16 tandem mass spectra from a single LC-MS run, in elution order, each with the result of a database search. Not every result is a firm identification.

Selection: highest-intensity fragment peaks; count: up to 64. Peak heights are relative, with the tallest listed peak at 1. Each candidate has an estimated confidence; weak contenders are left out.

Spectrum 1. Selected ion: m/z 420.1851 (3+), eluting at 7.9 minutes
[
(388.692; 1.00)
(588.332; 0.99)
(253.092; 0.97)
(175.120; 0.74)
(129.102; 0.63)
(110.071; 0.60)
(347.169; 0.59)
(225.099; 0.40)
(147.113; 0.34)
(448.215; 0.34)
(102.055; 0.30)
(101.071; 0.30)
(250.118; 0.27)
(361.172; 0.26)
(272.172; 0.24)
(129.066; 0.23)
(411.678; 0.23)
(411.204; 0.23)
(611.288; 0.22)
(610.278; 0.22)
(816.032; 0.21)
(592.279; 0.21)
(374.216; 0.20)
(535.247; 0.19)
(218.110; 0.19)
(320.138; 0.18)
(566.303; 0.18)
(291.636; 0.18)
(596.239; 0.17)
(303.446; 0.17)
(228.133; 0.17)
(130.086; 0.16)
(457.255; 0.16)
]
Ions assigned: {"175.120": "y1 +R", "347.169": "y3 +GD", "448.215": "y4 +T", "535.247": "y5 +S", "592.279": "y6 +G", "129.066": "b2 +GA", "101.071": "a2", "102.055": "E immonium", "110.071": "H immonium"}
Putative peptide: GASHGEAGGSTGDR
Chance of being right: 0.90
Modified residues: none
Taxon: Bos taurus

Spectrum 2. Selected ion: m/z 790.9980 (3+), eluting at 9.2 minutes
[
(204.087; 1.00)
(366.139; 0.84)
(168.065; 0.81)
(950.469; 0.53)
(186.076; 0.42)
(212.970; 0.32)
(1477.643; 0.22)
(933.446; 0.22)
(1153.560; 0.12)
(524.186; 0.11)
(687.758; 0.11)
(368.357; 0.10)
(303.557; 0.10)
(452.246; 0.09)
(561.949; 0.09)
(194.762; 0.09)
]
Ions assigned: none
Putative peptide: unassigned

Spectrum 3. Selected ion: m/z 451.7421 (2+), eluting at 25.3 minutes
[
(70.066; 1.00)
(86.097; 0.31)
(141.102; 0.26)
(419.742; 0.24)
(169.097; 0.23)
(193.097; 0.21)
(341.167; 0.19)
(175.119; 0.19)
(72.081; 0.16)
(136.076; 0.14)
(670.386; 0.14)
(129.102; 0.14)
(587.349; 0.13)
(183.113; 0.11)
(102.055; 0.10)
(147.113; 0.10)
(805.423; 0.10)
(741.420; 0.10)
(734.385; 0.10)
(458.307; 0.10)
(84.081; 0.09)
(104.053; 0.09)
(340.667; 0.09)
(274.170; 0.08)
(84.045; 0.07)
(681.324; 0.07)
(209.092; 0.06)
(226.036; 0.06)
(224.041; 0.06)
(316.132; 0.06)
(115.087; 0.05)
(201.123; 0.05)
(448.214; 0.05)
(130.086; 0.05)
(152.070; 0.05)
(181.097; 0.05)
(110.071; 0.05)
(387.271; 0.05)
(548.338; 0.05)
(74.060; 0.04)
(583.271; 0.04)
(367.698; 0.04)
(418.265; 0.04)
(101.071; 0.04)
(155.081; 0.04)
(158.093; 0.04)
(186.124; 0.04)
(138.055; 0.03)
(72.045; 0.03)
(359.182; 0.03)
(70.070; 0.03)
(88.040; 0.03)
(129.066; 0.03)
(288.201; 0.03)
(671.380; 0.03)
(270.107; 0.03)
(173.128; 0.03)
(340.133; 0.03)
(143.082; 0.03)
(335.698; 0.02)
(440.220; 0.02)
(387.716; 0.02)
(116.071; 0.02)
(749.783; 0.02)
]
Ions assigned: none
Putative peptide: no peptide assigned

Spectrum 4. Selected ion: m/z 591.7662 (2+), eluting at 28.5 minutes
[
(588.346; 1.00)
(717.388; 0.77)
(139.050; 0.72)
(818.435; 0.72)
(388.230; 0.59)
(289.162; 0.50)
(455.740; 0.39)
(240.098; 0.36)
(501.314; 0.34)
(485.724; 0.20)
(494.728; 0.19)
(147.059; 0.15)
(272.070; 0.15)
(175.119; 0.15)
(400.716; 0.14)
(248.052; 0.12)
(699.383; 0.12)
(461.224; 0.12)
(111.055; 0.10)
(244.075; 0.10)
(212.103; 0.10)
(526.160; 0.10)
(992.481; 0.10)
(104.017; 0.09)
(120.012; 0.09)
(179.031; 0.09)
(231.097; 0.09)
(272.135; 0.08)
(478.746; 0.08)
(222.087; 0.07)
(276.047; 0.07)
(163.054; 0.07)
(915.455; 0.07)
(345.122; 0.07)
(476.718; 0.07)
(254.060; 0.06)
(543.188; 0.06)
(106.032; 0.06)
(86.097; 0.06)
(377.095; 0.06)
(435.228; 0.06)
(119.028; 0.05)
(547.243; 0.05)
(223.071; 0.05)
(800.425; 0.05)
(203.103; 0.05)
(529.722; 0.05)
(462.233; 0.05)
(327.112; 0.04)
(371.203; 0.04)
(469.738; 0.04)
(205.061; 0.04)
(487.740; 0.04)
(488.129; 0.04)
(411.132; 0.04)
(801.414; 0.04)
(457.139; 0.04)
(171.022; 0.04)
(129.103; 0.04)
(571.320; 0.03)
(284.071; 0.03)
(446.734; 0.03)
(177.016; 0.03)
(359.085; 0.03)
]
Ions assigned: none
Putative peptide: unassigned

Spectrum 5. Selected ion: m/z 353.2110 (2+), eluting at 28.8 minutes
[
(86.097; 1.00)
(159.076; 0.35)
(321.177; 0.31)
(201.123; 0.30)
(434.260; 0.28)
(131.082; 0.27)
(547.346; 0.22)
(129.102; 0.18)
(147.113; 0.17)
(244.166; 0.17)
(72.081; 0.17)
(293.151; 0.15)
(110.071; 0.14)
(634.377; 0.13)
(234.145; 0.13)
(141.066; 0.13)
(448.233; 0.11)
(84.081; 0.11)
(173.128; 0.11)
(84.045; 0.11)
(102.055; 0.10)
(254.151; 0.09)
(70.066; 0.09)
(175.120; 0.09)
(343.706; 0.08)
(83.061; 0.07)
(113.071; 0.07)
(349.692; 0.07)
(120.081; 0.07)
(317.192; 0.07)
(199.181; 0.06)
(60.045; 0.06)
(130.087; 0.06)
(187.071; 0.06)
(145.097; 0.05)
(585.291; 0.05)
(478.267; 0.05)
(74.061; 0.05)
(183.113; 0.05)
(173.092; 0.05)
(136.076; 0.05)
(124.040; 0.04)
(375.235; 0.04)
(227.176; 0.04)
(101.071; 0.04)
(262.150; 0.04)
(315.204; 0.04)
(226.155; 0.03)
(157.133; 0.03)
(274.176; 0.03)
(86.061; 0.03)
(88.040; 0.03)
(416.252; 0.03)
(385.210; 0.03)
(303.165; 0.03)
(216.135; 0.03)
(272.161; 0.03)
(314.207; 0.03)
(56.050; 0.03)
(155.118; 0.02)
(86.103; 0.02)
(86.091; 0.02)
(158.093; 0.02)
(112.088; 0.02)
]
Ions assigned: {"147.113": "y1 +K", "234.145": "y2 +S", "321.177": "y3 +S", "434.260": "y4 +L", "547.346": "y5 +L", "274.176": "y5(2+)", "634.377": "y6 +S", "159.076": "b2 +AS", "272.161": "b3 +L", "129.102": "y1-H2O", "130.087": "y1-NH3", "216.135": "y2-H2O", "303.165": "y3-H2O", "416.252": "y4-H2O", "141.066": "b2-H2O", "254.151": "b3-H2O", "131.082": "a2", "244.166": "a3", "173.128": "int SL-CO", "183.113": "int SL-H2O", "199.181": "int LL-CO", "201.123": "int SL", "227.176": "int LL", "314.207": "int SLL", "60.045": "S immonium", "84.081": "K-NH3 immonium", "86.097": "L/I immonium"}
Putative peptide: ASLLSSK
Chance of being right: 0.95
Modified residues: none
Taxon: Bos taurus

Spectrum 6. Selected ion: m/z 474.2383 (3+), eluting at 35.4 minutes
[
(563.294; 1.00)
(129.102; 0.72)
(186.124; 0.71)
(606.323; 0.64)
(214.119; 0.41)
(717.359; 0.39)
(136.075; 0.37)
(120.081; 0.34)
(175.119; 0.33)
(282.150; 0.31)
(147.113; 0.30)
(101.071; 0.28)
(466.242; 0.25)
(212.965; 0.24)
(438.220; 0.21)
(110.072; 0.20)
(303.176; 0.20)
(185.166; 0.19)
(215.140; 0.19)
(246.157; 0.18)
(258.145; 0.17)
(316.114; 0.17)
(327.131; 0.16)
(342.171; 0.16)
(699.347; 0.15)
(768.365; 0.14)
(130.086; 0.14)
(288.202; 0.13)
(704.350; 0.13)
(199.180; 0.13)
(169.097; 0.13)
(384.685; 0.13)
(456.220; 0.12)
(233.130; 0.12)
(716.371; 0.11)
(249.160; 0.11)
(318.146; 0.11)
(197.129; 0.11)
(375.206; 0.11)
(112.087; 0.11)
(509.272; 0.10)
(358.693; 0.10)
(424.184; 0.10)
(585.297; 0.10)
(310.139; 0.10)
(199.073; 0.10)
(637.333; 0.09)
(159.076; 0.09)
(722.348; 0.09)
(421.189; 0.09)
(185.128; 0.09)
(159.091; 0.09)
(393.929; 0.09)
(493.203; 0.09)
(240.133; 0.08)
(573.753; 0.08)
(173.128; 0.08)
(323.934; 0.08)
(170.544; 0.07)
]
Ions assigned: none
Putative peptide: unknown

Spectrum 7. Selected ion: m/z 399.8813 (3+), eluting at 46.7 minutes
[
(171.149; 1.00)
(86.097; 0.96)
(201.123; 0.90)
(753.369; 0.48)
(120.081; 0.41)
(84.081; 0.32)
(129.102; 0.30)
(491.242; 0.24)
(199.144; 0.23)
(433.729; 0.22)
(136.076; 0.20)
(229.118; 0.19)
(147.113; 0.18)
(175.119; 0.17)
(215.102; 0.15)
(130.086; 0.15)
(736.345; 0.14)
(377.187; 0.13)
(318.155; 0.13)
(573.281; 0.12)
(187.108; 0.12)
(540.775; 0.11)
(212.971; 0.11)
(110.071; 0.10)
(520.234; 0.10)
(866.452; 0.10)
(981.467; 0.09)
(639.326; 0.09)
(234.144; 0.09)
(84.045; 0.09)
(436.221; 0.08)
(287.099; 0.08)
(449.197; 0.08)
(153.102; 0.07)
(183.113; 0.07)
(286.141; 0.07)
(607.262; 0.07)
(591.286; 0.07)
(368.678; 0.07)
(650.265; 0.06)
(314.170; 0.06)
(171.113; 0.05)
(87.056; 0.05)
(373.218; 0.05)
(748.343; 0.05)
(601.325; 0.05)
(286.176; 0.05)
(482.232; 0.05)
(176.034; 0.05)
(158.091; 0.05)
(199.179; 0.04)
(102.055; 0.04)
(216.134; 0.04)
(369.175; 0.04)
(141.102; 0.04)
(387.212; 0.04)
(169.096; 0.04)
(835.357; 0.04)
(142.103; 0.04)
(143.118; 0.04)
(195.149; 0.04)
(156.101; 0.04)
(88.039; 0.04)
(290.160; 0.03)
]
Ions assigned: none
Putative peptide: no confident match

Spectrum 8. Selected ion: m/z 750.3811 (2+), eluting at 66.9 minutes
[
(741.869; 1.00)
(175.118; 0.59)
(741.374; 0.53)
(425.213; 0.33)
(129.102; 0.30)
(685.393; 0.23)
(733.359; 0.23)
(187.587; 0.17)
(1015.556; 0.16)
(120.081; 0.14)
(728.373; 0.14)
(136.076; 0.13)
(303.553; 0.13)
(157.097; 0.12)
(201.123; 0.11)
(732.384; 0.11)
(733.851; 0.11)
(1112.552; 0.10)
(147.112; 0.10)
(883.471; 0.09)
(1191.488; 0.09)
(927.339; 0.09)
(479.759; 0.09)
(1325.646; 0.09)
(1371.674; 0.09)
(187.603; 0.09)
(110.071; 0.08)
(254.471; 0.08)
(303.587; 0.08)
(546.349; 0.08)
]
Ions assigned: none
Putative peptide: unknown

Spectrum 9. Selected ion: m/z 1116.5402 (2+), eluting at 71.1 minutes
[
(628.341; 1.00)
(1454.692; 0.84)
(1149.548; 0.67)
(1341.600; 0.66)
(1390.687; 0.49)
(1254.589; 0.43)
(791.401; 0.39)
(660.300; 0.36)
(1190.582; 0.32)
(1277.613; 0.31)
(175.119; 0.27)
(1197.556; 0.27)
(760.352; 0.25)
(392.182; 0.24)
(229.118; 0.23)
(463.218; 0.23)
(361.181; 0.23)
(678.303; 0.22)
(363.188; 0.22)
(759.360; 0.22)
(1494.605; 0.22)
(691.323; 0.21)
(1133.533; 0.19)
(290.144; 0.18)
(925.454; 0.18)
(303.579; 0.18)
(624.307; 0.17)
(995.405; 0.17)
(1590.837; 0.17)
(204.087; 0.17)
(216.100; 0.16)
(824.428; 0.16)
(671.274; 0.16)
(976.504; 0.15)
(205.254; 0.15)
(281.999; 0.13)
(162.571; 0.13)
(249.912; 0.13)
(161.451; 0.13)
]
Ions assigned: none
Putative peptide: unassigned
Part of the spectrum fits: DLYANTVLSGGTTM[+15.9949]YPGIADR (2+, m/z 1116.04): y1 175.119, b2 229.118, y2 290.144, y3 361.181, b3 392.182, b4 463.218, y6 628.341, y7 791.401, y11 1197.556, y14 1454.692

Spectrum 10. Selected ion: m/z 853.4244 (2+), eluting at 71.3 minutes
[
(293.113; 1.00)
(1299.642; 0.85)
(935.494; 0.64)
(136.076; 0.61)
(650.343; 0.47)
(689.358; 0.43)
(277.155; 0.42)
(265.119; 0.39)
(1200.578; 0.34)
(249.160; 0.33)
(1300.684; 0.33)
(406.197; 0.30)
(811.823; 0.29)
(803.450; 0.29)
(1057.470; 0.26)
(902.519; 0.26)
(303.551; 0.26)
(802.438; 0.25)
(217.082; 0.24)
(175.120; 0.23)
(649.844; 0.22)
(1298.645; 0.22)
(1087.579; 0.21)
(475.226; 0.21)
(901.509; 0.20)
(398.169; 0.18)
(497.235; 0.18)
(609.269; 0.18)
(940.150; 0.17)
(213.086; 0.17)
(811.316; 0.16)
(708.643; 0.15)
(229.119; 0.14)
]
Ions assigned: none
Putative peptide: unknown

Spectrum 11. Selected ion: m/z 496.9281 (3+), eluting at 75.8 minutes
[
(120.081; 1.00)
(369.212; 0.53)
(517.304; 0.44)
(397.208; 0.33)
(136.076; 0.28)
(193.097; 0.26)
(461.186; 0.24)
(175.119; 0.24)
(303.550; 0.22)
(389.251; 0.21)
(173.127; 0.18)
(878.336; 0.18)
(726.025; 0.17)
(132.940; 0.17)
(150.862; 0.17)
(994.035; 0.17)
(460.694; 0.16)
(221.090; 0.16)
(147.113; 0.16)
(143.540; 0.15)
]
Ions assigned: none
Putative peptide: unassigned

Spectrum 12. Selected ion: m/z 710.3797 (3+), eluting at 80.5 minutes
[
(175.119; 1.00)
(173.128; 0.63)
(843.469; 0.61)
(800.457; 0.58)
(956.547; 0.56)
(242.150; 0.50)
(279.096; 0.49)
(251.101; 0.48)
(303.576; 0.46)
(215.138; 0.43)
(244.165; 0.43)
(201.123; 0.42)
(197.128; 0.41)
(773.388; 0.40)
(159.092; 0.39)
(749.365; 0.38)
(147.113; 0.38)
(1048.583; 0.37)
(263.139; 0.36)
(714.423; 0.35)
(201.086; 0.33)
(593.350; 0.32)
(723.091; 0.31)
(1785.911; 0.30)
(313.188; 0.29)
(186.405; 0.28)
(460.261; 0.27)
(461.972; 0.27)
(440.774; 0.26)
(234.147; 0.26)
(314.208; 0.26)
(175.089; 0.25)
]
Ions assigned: none
Putative peptide: no peptide assigned

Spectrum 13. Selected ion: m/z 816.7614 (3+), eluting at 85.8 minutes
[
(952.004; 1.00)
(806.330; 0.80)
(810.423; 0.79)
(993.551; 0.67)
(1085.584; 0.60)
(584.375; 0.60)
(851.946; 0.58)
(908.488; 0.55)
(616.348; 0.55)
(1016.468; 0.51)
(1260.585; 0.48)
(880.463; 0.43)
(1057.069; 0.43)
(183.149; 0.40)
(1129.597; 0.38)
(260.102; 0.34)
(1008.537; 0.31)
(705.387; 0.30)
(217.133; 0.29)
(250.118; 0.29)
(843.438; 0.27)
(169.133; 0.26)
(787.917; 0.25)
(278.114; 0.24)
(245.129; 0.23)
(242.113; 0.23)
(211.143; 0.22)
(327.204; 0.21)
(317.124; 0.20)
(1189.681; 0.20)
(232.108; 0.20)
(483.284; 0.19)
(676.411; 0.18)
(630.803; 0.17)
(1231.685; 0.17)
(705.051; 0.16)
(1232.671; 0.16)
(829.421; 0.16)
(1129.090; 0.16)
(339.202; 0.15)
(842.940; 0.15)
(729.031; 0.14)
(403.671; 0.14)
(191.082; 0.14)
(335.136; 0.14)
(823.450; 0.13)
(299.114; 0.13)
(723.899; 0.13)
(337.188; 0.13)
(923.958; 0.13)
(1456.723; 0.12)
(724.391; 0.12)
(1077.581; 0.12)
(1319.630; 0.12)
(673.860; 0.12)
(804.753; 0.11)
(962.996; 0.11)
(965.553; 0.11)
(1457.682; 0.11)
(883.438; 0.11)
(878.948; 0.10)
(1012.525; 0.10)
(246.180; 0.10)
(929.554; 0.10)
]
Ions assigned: none
Putative peptide: unassigned

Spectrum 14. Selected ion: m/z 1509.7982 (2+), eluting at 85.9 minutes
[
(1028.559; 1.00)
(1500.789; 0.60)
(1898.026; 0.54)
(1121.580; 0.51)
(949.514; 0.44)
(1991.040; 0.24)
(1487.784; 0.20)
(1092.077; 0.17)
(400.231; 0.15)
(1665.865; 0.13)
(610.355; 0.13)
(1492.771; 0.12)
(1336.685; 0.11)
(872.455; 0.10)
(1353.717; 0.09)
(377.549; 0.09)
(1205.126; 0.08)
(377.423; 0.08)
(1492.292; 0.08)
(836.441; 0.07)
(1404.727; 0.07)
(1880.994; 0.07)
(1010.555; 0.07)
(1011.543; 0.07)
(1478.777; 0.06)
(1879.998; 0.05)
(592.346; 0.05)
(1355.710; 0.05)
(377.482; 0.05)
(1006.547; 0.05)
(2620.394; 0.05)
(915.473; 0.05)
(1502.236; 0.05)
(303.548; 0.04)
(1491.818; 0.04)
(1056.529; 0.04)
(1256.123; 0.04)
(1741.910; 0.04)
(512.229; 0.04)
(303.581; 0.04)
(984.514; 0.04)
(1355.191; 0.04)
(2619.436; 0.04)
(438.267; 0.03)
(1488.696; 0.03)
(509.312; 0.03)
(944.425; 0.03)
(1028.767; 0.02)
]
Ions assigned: {"400.231": "y4", "915.473": "y9", "1028.559": "y10 +I", "1353.717": "y13 +PLD", "1898.026": "y19", "949.514": "y19(2+)", "1092.077": "y22(2+) +GLD", "1205.126": "y24(2+) +PE", "1355.191": "y27(2+) +QAT", "1404.727": "y28(2+) +V", "438.267": "b4", "509.312": "b5 +A", "610.355": "b6 +T", "836.441": "b8 +PE", "1006.547": "b10 +GL", "1121.580": "b11 +D", "1665.865": "b17", "1991.040": "b20 +PLD", "1010.555": "y10-H2O", "1011.543": "y10-NH3", "1336.685": "y13-NH3", "1491.818": "y15-H2O", "1879.998": "y19-H2O", "1880.994": "y19-NH3", "592.346": "b6-H2O", "1492.771": "b15-NH3", "1500.789": "precursor-H2O(2+)"}
Putative peptide: LPVQATPEGLDAAFVGVPLDIGTSNRPGAR
Chance of being right: 0.90
Modified residues: none
Taxon: Bos taurus

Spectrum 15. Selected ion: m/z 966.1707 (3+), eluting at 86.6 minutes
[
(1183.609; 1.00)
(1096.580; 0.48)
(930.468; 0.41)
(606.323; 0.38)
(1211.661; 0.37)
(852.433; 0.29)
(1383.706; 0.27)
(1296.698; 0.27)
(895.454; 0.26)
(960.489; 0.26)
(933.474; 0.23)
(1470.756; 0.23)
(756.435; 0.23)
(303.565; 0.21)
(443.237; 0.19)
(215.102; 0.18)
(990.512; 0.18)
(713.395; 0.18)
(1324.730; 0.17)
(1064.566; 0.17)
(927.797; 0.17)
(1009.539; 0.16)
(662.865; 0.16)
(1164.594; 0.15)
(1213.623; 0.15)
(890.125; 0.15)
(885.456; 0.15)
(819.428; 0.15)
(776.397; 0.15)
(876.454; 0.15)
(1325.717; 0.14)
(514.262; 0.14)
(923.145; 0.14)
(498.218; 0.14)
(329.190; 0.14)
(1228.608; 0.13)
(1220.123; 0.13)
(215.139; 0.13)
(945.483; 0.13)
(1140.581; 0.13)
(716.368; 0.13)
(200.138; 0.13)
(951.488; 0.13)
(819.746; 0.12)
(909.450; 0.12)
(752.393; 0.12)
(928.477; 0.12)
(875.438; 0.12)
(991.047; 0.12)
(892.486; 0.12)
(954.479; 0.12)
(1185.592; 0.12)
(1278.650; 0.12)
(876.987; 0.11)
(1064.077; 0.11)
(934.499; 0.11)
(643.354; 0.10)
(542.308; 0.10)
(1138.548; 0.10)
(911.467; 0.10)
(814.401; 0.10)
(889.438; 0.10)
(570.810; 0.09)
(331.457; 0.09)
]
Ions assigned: none
Putative peptide: unidentified

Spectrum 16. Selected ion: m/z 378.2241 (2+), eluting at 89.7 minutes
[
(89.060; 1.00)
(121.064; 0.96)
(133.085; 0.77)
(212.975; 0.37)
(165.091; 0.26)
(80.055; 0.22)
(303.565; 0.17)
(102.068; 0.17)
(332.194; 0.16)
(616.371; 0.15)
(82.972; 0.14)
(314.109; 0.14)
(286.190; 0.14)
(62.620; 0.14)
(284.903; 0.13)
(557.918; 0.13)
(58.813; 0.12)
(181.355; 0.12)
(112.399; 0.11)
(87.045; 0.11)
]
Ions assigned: none
Putative peptide: unknown

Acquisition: The origin of the sample is Bos taurus. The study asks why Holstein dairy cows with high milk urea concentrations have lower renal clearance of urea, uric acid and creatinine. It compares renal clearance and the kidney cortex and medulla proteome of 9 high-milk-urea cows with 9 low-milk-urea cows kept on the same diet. Sample conditions: strain: German Holstein; material: kidney cortex and medulla; medium: total mixed ration, 15% crude protein. Peptides were generated by digestion with trypsin. Spectra from Q Exactive HF.